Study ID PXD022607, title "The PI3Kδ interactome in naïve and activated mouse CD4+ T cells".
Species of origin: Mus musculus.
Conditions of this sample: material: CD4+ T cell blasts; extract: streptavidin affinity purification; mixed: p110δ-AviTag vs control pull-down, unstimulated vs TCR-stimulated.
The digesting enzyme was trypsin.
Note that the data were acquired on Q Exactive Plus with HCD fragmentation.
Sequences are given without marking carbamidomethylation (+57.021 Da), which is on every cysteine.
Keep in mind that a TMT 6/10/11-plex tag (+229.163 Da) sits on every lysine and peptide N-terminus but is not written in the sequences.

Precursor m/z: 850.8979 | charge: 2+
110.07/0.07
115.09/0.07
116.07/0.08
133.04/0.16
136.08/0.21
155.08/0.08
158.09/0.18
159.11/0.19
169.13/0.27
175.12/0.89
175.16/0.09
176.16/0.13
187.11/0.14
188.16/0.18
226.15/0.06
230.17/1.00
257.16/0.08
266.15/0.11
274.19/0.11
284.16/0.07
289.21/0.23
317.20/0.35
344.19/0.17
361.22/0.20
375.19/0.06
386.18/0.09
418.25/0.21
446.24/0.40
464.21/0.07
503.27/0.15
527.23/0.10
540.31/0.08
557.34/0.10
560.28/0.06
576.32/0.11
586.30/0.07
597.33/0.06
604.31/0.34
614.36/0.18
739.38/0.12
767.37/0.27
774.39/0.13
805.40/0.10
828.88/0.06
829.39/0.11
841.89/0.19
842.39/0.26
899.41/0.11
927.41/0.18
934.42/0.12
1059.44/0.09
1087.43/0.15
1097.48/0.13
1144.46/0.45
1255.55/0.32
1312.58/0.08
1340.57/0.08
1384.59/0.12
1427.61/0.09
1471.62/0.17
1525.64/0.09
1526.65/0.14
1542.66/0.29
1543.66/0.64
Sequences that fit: {"SEGTYCCGPVSVR": "99%"}
Molecular formula: C67[13C]4H114N19[15N]O24S2
Explained intensity: 75%
Bonds covered: 11 of 12
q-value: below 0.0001
Species: Mus musculus
Observed mass: 1699.781 Da
Stretches of unproven order: P9-V10
Peak labels:
110.07/0.07 "unknown"
115.09/0.07 "unknown"
116.07/0.08 "unknown"
133.04/0.16 "C(cam) immonium"
136.08/0.21 "Y immonium"
155.08/0.08 "internal-GP"
158.09/0.18 "y1-17"
159.11/0.19 "internal-VS-28"
169.13/0.27 "unknown"
175.12/0.89 "y1"
175.16/0.09 "unknown"
176.16/0.13 "unknown"
187.11/0.14 "internal-VS"
188.16/0.18 "unknown"
226.15/0.06 "unknown"
230.17/1.00 "cleaved tag"
257.16/0.08 "y2-17"
266.15/0.11 "internal-PVS-18"
274.19/0.11 "y2"
284.16/0.07 "internal-PVS"
289.21/0.23 "a1"
317.20/0.35 "b1"
344.19/0.17 "y3-17"
361.22/0.20 "y3"
375.19/0.06 "unknown"
386.18/0.09 "unknown"
418.25/0.21 "a2"
446.24/0.40 "b2"
464.21/0.07 "unknown"
503.27/0.15 "b3"
527.23/0.10 "unknown"
540.31/0.08 "y5-17"
557.34/0.10 "y5"
560.28/0.06 "unknown"
576.32/0.11 "a4"
586.30/0.07 "b4-18"
597.33/0.06 "y6-17"
604.31/0.34 "b4"
614.36/0.18 "y6"
739.38/0.12 "a5"
767.37/0.27 "b5"
774.39/0.13 "y7"
805.40/0.10 "unknown"
828.88/0.06 "unknown"
829.39/0.11 "unknown"
841.89/0.19 "p-18^2+"
842.39/0.26 "p-17^2+"
899.41/0.11 "a6"
927.41/0.18 "b6"
934.42/0.12 "y8"
1059.44/0.09 "a7"
1087.43/0.15 "b7"
1097.48/0.13 "y9"
1144.46/0.45 "b8"
1255.55/0.32 "y11"
1312.58/0.08 "a10"
1340.57/0.08 "b10"
1384.59/0.12 "y12"
1427.61/0.09 "b11"
1471.62/0.17 "unknown"
1525.64/0.09 "unknown"
1526.65/0.14 "unknown"
1542.66/0.29 "unknown"
1543.66/0.64 "unknown"